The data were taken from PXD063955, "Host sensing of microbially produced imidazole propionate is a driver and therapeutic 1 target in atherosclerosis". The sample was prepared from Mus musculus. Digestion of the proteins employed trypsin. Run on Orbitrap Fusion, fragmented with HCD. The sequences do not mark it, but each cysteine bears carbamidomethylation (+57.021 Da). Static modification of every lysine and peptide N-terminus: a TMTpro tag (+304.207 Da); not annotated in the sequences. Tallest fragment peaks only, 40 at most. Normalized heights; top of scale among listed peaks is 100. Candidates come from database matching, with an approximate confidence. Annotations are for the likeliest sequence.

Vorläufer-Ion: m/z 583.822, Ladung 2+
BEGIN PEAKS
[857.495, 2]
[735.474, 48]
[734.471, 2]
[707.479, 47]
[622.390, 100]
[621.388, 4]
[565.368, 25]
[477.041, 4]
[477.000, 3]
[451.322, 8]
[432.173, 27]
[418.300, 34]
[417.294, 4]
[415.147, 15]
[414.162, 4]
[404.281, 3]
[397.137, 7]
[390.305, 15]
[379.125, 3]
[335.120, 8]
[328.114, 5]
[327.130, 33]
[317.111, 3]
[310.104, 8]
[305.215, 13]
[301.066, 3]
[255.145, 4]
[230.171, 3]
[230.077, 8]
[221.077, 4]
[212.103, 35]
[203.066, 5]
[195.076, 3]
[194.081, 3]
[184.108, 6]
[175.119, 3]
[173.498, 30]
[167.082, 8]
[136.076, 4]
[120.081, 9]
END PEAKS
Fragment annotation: y2+ at 221.077, y3+ at 335.120, y4+ at 432.173, b1+ at 418.300, b2+ at 565.368, b3+ at 622.390, b4+ at 735.474, y2-H2O+ at 203.066, y3-H2O+ at 317.111, y4-H2O+ at 414.162, y4-NH3+ at 415.147, a1+ at 390.305, a4+ at 707.479, internal-PN-CO at 184.108, internal-PN at 212.103, internal-ND at 230.077, internal-PND at 327.130, Imm-F at 120.081, cleaved tag at 305.215
Candidate: LFGLPNDS
Match confidence: confident, 99%
Formula: C47[13C]7H84N10[15N]2O16
Monoisotopic mass: 1165.6304 Da
Matched intensity: 79%
Cleavages seen: 6 of 7
Organism: Mus musculus
Observed mass: 1165.629 Da
Residues the ladder does not order: D7-S8